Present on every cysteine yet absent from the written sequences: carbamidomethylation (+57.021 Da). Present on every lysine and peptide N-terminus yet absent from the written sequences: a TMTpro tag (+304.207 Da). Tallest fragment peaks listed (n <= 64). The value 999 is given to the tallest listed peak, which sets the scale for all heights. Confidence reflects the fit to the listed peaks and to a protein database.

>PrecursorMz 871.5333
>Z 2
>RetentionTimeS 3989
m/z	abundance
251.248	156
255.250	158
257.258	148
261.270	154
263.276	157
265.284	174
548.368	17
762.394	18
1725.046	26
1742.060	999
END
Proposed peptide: LNDDKPK (confidence 90%)
PTMs: only the fixed ones
Formula: C59[13C]21H135N13[15N]6O22
Cleavages seen: 2 of 6
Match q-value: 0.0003
Protein: peptidylprolyl isomerase (Fkbp3, A0A8C2MYU6)
Residues: 90-96
Species: Cricetulus griseus
Assignments:
548.368: y2
762.394: b4
1742.060: precursor

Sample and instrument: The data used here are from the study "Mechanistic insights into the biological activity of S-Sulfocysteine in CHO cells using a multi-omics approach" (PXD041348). Taxonomy: Cricetulus griseus. Sample details: run type: fraction series; strain: CHO-K1 GS; material: cells; extract: tryptic peptides, high pH reversed-phase fraction; fraction: fraction 3. Digestion protease: trypsin. Spectra from timsTOF Pro.